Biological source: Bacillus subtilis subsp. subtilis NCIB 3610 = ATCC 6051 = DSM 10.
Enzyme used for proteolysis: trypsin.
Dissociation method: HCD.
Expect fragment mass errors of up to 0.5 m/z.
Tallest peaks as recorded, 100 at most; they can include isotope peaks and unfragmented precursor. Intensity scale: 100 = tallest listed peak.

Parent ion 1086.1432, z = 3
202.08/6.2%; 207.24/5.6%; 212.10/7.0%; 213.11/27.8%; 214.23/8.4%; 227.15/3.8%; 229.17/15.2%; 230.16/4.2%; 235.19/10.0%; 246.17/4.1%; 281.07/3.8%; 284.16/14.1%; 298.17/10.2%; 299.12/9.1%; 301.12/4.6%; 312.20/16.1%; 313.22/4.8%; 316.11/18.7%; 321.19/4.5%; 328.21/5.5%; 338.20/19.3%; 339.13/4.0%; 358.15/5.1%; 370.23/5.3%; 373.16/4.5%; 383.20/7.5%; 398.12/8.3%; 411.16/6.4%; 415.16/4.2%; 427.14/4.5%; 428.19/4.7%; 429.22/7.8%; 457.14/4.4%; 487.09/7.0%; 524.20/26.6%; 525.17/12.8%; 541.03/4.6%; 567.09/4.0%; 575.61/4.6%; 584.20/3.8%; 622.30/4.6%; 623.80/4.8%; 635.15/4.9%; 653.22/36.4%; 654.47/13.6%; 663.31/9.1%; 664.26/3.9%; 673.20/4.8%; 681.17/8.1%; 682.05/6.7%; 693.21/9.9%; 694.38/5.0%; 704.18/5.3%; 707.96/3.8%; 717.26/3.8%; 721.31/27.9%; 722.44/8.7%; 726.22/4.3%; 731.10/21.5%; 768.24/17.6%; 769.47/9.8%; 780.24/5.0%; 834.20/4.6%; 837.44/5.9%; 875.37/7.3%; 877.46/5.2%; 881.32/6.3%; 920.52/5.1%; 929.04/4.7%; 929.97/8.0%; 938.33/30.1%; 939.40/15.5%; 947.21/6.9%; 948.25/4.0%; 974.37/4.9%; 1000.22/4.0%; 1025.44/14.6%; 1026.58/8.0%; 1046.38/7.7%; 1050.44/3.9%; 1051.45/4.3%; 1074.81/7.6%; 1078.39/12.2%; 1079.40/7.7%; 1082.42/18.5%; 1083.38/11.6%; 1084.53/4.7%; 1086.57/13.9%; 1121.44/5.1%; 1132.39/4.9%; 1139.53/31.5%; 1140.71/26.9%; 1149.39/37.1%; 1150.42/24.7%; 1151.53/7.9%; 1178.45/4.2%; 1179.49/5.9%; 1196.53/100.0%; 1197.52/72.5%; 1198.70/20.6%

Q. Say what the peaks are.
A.
338.20,y2
524.20,y3
653.22,y4
768.24,y5
881.32,y6
938.33,y7
1025.44,y8
1082.42,y9
1139.53,y10
1196.53,y11
316.11,b3
373.16,b4
487.09,b5
584.20,b6
721.31,b7
1078.39,b10
1149.39,b11
681.17,b13(2+)
731.10,b14(2+)
837.44,b16(2+)
1178.45,y11-H2O
704.18,b7-NH3
1132.39,b11-NH3
693.21,a7
722.44,b7 isotope
939.40,y7 isotope
1026.58,y8 isotope
1079.40,b10 isotope
1083.38,y9 isotope
1140.71,y10 isotope
1150.42,b11 isotope
1197.52,y11 isotope

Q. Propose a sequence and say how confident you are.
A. DAEGNPHPEMAPDVVNNSWGGGSGLDEWYR
Conf.: near certain

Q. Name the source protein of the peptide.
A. Bacillopeptidase F (bpr, P16397), residues 329 to 358.

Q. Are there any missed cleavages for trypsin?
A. None.

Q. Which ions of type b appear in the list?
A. b3, b4, b5, b6, b7, b10, b11, b13, b14 and b16.

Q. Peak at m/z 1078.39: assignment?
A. The identity of the m/z 1078.39 peak is b10: the first 10 residues (DAEGNPHPEM), charge 1+.